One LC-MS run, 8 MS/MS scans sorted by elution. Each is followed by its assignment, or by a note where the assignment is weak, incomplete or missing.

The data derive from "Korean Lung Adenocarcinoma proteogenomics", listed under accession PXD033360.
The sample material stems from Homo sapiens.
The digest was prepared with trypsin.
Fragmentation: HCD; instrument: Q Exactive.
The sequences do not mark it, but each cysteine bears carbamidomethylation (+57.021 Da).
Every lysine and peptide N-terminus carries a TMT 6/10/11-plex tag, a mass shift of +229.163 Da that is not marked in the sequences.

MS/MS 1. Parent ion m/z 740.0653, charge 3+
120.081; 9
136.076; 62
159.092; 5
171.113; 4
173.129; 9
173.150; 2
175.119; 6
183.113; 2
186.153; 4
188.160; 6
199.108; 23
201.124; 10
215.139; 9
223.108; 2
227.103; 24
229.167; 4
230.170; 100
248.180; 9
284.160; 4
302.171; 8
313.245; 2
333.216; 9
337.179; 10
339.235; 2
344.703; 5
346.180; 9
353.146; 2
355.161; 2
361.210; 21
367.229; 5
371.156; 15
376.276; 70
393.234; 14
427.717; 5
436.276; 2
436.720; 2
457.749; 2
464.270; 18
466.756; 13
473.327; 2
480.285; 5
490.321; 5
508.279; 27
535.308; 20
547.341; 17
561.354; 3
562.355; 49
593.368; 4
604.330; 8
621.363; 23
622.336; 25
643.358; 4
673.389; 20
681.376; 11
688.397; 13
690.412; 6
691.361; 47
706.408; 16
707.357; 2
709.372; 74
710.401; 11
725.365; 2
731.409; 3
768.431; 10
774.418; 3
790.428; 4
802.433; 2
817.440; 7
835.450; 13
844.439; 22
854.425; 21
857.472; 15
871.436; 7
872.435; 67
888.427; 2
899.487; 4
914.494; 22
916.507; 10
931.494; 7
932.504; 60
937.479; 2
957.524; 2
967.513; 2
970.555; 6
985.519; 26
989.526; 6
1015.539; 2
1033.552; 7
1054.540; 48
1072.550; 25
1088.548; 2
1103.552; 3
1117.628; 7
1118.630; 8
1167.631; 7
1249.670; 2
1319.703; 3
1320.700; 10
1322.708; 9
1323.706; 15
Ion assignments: none
Peptide call: unassigned
Measured neutral mass: 2217.174 Da

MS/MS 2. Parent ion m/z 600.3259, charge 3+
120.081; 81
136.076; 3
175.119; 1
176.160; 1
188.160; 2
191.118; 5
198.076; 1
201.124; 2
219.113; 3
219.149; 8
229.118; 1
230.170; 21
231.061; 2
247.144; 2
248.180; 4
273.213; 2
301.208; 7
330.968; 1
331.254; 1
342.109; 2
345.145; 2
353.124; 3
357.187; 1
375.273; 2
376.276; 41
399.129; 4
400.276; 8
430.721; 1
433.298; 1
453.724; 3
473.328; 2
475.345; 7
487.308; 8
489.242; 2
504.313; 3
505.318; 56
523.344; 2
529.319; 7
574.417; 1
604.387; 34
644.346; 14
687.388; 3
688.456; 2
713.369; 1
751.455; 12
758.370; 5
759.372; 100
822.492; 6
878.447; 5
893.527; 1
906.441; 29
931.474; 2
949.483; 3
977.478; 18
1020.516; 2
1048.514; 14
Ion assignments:
Imm-F	120.081
internal VE-CO	201.124
internal FV-CO	219.149
internal VE	229.118
intact tag	230.170
internal DD	231.061
internal FV	247.144
a1	273.213
b1	301.208
y1	376.276
b2	400.276
b3	529.319
b4	644.346
b5	759.372
a6	878.447
b6	906.441
Peptide call: AVEDDFVEMRK via the M+2 peak
Est. probability: 99%
Close rivals: n/a
Formula: C73[13C]8H131N17[15N]2O24S
Theoretical neutral mass: 1795.9544 Da
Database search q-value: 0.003
Measured neutral mass: 1797.956 Da (M+2 peak)

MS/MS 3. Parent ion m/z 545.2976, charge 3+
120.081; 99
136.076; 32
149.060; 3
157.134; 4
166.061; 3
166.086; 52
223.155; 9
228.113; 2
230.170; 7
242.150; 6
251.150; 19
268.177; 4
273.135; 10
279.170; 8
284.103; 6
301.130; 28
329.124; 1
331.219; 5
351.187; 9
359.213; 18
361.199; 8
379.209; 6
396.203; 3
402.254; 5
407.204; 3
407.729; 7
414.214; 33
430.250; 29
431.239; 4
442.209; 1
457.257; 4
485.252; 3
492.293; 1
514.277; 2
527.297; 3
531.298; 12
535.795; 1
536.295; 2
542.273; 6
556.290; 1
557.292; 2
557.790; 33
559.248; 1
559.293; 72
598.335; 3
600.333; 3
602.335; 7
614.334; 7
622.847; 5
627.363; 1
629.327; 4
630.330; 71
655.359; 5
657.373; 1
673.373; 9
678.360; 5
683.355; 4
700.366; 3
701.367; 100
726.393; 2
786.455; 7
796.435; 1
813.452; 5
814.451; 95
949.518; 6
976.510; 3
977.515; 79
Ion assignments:
Imm-F	120.081
Imm-Y	136.076
y1	166.086
internal HL-CO	223.155
intact tag	230.170
internal LQ	242.150
internal HL	251.150
internal YH-CO	273.135
y2	279.170
internal YH	301.130
a1	331.219
b1	359.213
internal HLQ	379.209
a2	402.254
internal IYH	414.214
b2	430.250
internal AIYH	485.252
internal HLQL	492.293
internal IYHL	527.297
a3	531.298
internal YHLQ	542.273
b8 2+	557.790
b3	559.293
a4	602.335
b9 2+	614.334
b4	630.330
y5	657.373
a5	673.373
b10 2+	678.360
b5-H2O	683.355
b5	701.367
b11-NH3 2+	726.393
a6	786.455
b6-H2O	796.435
b6	814.451
a7	949.518
b7	977.515
Peptide call: EAEAAIYHLQLF
Est. probability: 99%
Close rivals: n/a
Formula: C74[13C]4H117N16[15N]O21
Theoretical neutral mass: 1632.8714 Da
Precursor error: -0.3 ppm
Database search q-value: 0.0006
Measured neutral mass: 1632.871 Da

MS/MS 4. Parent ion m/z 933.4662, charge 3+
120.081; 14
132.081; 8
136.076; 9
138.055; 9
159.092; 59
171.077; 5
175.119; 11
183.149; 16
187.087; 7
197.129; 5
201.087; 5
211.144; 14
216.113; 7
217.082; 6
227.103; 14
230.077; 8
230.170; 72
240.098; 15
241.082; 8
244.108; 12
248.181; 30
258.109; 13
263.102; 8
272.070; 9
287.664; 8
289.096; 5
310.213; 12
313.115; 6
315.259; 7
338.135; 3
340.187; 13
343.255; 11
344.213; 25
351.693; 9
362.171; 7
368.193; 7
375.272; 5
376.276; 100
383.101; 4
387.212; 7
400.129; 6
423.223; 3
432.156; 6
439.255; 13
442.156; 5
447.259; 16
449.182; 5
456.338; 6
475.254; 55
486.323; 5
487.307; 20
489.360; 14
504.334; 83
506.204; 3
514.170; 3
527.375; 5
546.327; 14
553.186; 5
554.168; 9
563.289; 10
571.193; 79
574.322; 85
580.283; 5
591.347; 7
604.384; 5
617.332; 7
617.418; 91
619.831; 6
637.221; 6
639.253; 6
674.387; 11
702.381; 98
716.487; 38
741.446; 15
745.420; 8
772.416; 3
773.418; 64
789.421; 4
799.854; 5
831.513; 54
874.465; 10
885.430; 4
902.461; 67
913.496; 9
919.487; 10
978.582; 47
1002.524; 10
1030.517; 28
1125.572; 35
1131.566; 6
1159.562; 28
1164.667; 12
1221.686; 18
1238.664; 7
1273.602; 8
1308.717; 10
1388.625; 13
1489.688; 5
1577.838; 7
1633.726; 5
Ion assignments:
Imm-F	120.081
Imm-W	159.092
internal AE	201.087
internal GW-CO	216.113
internal DT	217.082
internal ND	230.077
intact tag	230.170
internal EQ-H2O	240.098
internal GW	244.108
internal EQ	258.109
internal FD	263.102
b1	344.213
internal FDV	362.171
y1	376.276
a2	447.259
internal WFD	449.182
b2	475.254
y2-H2O	486.323
y2-NH3	487.307
y2	504.334
internal GWFD	506.204
a3	546.327
b3	574.322
y3	617.418
a4	674.387
b4	702.381
y4	716.487
a5	745.420
b5	773.418
y5	831.513
a6	874.465
b6-NH3	885.430
b6	902.461
y6	978.582
a7	1002.524
b7	1030.517
a8	1131.566
b8	1159.562
y7	1164.667
y8	1221.686
b9	1273.602
y9	1308.717
b10	1388.625
b11	1489.688
b13	1633.726
Peptide call: NMVQAEQENDTSGWFDVLQK via the M+1 peak
Est. probability: 99%
Close rivals: n/a
Formula: C116[13C]8H191N29[15N]2O40S
Theoretical neutral mass: 2796.3794 Da
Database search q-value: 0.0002
Measured neutral mass: 2797.377 Da (M+1 peak)

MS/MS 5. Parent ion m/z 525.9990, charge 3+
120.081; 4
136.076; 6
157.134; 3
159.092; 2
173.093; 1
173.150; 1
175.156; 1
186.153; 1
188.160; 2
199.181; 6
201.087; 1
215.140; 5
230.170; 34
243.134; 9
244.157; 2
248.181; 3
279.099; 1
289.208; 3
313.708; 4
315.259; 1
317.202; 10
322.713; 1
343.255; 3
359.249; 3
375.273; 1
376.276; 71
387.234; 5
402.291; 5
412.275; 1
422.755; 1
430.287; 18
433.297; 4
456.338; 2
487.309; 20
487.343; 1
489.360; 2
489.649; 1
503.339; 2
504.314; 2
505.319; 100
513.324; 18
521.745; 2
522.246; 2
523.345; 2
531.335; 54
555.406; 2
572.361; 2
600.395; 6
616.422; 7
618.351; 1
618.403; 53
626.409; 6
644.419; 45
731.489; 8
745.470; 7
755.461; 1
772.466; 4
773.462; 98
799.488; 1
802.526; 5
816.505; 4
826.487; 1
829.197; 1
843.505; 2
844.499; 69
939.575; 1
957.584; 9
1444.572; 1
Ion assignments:
internal EA-CO	173.093
internal EA	201.087
internal LT	215.140
intact tag	230.170
internal LE	243.134
y2-H2O 2+	244.157
a1	289.208
b1	317.202
y1-NH3	359.249
y1	376.276
a2	402.291
b2-H2O	412.275
b2	430.287
y2-H2O	487.309
a3	503.339
y2	505.319
b3-H2O	513.324
b3	531.335
y3-H2O	600.395
a4	616.422
y3	618.403
b4-H2O	626.409
b4	644.419
y4	731.489
a5	745.470
b5	773.462
y5	802.526
a6	816.505
b6-H2O	826.487
b6	844.499
b7-H2O	939.575
b7	957.584
Peptide call: SLTLEALLEK via the M+1 peak
Est. probability: 99%
Close rivals: n/a
Formula: C66[13C]8H129N13[15N]2O21
Theoretical neutral mass: 1573.9697 Da
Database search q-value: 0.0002
Measured neutral mass: 1574.975 Da (M+1 peak)

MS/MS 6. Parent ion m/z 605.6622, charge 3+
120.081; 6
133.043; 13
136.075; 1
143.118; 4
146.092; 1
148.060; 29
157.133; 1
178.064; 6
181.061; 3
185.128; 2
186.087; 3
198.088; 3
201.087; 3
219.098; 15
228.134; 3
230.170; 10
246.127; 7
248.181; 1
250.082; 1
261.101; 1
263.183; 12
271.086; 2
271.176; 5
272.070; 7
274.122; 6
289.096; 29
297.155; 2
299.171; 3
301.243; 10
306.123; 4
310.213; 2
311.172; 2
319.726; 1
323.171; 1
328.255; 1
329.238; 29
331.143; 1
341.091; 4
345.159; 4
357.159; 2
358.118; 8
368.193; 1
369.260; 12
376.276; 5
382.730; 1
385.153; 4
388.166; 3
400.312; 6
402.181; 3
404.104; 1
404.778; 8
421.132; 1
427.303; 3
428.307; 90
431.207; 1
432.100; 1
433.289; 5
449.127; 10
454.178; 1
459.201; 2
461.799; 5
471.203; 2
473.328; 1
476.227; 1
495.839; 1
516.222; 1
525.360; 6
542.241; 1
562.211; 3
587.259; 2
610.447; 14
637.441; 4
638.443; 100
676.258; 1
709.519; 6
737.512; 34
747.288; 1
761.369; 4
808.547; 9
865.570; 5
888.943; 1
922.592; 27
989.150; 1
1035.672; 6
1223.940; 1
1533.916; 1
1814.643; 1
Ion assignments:
Imm-C(cam)	133.043
y1	148.060
internal LA-CO	157.133
internal LA	185.128
internal AGG	186.087
y2-H2O	201.087
y2	219.098
internal VAG	228.134
intact tag	230.170
internal IC-CO	246.127
internal CQ-CO	261.101
internal IC	274.122
internal CQ	289.096
internal AGGI	299.171
a1	301.243
internal VPL	310.213
b1	329.238
internal GIC	331.143
internal CLA	345.159
internal GGIC	388.166
a2	400.312
internal ICQ	402.181
b2	428.307
internal CQC	449.127
internal GICQ	459.201
b3	525.360
internal ICQC	562.211
a4	610.447
b4	638.443
a5	709.519
b5	737.512
b6	808.547
b7	865.570
b8	922.592
b9	1035.672
Peptide call: VVPLVAGGICQCLAE
Est. probability: 99%
Close rivals: n/a
Formula: C76[13C]4H136N19[15N]O23S2
Theoretical neutral mass: 1813.9633 Da
Precursor error: +0.8 ppm
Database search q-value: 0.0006
Measured neutral mass: 1813.965 Da

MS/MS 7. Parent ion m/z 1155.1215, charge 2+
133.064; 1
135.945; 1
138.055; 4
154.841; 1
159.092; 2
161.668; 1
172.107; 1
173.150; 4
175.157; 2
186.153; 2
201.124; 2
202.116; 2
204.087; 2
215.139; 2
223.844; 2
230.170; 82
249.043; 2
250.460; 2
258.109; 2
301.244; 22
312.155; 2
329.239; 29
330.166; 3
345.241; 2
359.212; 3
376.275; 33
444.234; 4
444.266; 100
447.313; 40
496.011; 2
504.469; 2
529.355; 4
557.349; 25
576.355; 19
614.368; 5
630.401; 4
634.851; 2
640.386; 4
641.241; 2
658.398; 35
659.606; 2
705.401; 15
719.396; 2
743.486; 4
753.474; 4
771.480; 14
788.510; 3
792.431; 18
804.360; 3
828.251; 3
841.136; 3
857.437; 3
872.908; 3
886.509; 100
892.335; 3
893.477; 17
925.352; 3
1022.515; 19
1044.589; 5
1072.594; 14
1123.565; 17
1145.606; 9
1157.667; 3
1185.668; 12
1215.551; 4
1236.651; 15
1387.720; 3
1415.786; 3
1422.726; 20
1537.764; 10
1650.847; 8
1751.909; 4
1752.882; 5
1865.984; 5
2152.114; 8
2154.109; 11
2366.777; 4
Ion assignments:
Imm-W	159.092
internal LT	215.139
intact tag	230.170
a1	301.244
internal DLT-H2O	312.155
b1	329.239
internal DLT	330.166
y1	376.275
b2	444.266
y2	447.313
a3	529.355
b3	557.349
y3	576.355
a4	630.401
b4-H2O	640.386
b4	658.398
y4	705.401
a5	743.486
b5-H2O	753.474
b5	771.480
y5	792.431
b6	886.509
y6	893.477
y7	1022.515
a7	1044.589
b7	1072.594
y8	1123.565
precursor-H2O 2+	1145.606
b8	1185.668
y9	1236.651
y10	1422.726
y11	1537.764
y12	1650.847
Peptide call: VDLTLDWLTETSEEAK via the M+1 peak
Est. probability: 99%
Close rivals: n/a
Formula: C97[13C]8H168N20[15N]2O35
Theoretical neutral mass: 2307.2252 Da
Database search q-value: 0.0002
Measured neutral mass: 2308.228 Da (M+1 peak)

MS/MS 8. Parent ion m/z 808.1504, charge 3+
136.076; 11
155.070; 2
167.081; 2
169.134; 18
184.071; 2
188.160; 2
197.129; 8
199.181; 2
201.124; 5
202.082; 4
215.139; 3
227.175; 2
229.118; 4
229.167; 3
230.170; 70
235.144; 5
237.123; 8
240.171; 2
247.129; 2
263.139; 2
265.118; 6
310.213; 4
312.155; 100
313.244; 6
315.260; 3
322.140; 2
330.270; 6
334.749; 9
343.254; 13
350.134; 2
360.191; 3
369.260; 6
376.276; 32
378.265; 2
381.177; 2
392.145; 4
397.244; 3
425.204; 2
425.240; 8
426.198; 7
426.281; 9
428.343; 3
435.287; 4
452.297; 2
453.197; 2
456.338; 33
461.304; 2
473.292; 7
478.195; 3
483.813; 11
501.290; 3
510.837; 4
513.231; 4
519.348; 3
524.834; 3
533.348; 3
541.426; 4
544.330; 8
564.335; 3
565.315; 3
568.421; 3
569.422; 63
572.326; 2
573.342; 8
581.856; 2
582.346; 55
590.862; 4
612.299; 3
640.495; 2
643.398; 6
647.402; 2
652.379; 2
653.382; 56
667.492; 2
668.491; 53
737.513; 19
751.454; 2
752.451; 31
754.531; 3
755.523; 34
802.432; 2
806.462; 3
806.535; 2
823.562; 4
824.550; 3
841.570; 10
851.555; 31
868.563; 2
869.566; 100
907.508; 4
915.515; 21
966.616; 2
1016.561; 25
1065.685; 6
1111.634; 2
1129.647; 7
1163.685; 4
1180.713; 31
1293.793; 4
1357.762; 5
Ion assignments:
intact tag	230.170
a1	315.260
b1	343.254
y1	376.276
a2	428.343
b2	456.338
a3	541.426
b3	569.422
a6	841.570
b6-H2O	851.555
b6	869.566
Peptide call: LLLTAQQM[+15.9949]LQDSKTK via the M+1 peak
Est. probability: 30%
Close rivals: n/a
Measured neutral mass: 2421.429 Da (M+1 peak)